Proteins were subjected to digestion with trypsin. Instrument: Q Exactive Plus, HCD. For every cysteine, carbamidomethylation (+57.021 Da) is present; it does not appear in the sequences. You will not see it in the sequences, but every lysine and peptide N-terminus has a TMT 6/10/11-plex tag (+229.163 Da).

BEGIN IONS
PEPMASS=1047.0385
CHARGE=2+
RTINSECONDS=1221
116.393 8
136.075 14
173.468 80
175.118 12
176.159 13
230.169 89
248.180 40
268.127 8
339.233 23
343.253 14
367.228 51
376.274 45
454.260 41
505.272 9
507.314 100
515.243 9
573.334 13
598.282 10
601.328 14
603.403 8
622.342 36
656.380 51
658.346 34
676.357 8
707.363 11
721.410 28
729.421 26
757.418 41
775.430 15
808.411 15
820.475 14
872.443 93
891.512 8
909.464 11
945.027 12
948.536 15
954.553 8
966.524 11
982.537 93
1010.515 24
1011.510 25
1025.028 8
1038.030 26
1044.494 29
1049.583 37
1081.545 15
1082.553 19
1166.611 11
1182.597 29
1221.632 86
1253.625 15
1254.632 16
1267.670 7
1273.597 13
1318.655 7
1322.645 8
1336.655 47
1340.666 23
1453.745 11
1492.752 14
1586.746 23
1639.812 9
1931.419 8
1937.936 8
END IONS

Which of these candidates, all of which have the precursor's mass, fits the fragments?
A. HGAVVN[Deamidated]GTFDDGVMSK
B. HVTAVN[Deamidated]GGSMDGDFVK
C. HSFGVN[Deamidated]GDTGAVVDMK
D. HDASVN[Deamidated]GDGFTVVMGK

C, i.e. HSFGVN[Deamidated]GDTGAVVDMK. b and y ions with a match: 3 for A, 3 for B, 21 for C and 3 for D.

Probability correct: 99%
Fragment assignments: tag ion at 230.169, a1 at 339.233, b1 at 367.228, y1 at 376.274, b2 at 454.260, y2 at 507.314, a3 at 573.334, b3 at 601.328, y3 at 622.342, b4 at 658.346, y4 at 721.410, a5 at 729.421, b5 at 757.418, y5 at 820.475, b6 at 872.443, y6 at 891.512, y7 at 948.536, precursor-18^2 at 1038.030, b8 at 1044.494, y8 at 1049.583, y10 at 1221.632, b11 at 1273.597, y11-18 at 1318.655, y11 at 1336.655, y13 at 1492.752, b14 at 1586.746, y14 at 1639.812